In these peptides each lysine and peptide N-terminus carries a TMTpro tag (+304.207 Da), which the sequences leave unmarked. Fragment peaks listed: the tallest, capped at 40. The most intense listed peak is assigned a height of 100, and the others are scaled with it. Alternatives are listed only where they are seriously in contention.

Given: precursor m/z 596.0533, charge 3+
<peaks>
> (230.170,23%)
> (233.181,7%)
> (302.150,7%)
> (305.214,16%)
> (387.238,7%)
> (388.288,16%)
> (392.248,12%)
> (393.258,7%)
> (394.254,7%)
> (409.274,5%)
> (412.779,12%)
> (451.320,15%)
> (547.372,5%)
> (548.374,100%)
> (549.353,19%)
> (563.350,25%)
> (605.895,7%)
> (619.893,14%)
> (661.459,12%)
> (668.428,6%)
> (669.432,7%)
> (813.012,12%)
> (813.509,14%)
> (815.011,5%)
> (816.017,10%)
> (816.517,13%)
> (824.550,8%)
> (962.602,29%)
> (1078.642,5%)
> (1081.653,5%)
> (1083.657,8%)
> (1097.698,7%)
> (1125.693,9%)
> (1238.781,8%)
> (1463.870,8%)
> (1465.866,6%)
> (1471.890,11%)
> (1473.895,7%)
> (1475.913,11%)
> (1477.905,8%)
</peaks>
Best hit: SKPGFLPK
P(correct): 99%
Lower-ranked matches: none
PTMs: only the fixed ones | Calculated mass: 1785.1334 Da | Bond coverage: 5 of 7 | Source protein: Protein PRRC2C (Prrc2c, Q3TLH4) | Position in protein: 1302-1309 | Organism: Mus musculus | Observed mass: 1785.138 Da | Order taken from the database: P3-F5
Marked peaks: internal-PGF 302.150 | whole tag 305.214 | b1 392.248 | b2²⁺ 412.779 | y1 451.320 | y2 548.374 | b5²⁺ 563.350 | b6²⁺ 619.893 | y3 661.459 | b2 824.550 | y6 962.602 | a5 1097.698 | b5 1125.693 | b6 1238.781

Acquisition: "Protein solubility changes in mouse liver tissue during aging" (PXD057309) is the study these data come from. The sample was obtained from Mus musculus. Conditions of this sample: run type: fraction series; material: liver; fraction: 15. The sample was digested using trypsin. Note that the data were acquired on Orbitrap Exploris 480 with HCD fragmentation.